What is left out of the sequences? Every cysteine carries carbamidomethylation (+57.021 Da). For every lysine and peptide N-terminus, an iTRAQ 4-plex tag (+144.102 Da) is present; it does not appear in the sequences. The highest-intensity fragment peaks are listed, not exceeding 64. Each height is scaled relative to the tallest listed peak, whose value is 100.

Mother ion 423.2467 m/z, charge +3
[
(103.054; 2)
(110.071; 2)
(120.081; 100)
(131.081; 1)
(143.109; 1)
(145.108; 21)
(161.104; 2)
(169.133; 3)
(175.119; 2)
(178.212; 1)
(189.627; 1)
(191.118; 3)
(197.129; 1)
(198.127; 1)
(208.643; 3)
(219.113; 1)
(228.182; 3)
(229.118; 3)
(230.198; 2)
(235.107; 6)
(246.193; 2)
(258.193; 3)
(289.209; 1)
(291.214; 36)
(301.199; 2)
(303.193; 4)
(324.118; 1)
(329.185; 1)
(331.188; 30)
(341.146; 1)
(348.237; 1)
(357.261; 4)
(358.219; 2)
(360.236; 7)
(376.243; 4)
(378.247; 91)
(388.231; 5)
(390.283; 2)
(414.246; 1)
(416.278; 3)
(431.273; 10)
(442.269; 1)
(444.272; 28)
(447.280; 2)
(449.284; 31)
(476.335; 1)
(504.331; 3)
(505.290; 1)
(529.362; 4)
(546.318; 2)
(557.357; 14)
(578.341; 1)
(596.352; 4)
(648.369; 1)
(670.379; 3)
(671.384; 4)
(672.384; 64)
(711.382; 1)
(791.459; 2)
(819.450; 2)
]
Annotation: 291.214: y1, 378.247: y2, 189.627: y2^2, 449.284: y3, 596.352: y4, 711.382: y5, 331.188: b1, 444.272: b2, 557.357: b3, 672.384: b4, 819.450: b5, 360.236: y2-H2O, 431.273: y3-H2O, 578.341: y4-H2O, 303.193: a1, 416.278: a2, 529.362: a3, 791.459: a5, 191.118: FA-CO internal, 219.113: FA internal, 229.118: LD internal, 120.081: F immonium, 145.108: tag ion
Proposed peptide: WLLDFASK
Conf.: 0.99
Modified residues: only the fixed ones
Monoisotopic mass: 1266.7216 Da
Precursor mass error: -2.6 ppm
Matched intensity: 85%
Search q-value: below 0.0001
Protein: Long-chain-fatty-acid--CoA ligase 1 (Acsl1, P41216)
Residues: 389-396
Organism: Mus musculus
Observed mass: 1266.718 Da

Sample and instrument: Derived from Mus musculus. The sample: material: sperm; itraq mix: Cmtm4 knockout and wild type. Protein digestion was performed with trypsin. The spectra were recorded on Q Exactive.